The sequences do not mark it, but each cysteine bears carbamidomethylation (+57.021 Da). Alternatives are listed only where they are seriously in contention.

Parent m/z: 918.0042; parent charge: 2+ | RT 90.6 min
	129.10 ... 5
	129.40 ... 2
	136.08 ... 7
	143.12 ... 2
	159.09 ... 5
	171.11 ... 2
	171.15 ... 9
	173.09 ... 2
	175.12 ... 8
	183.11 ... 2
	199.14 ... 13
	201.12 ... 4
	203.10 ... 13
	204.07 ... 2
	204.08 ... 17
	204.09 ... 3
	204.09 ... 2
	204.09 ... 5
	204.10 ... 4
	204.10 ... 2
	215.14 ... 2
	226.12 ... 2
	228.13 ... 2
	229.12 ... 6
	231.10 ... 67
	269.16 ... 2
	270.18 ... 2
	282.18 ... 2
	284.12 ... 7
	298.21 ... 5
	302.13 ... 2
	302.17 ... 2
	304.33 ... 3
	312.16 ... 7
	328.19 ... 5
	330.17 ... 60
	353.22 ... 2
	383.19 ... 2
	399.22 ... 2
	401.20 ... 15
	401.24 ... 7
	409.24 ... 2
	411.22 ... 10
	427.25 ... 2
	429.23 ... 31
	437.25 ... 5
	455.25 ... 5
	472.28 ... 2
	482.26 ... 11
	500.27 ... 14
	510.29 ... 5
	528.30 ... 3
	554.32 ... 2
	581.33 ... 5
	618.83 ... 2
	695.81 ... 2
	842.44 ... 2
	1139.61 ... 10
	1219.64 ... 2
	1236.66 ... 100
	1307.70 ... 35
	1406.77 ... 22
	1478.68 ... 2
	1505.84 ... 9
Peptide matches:
#1 TEVVVAPPTVYLEYVR, probability 0.99
Modified residues: none
Share of listed intensity explained: 78%
Residues whose order the peaks leave open: T1-E2, P8-V10, Y11-E13, Y14-V15
Assigned peaks: imm. Y = 136.08, VA-CO internal = 143.12, VA internal = 171.11, VV-CO internal = 171.15, y1 = 175.12, TV-H2O internal = 183.11, VV internal = 199.14, TV internal = 201.12, a2 = 203.10, EV internal = 229.12, b2 = 231.10, VVA internal = 270.18, VVV internal = 298.21, a3 = 302.17, b3-H2O = 312.16, EVV internal = 328.19, b3 = 330.17, a4 = 401.24, b4-H2O = 411.22, EVVV internal = 427.25, b4 = 429.23, y3 = 437.25, b5-H2O = 510.29, b5 = 528.30, b6-H2O = 581.33, y10++ = 618.83, y6 = 842.44, y9 = 1139.61, y10-NH3 = 1219.64, y10 = 1236.66, y11 = 1307.70, y12 = 1406.77, y13 = 1505.84

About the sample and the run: Proteins were proteolysed with trypsin. The measurements were made on Q Exactive.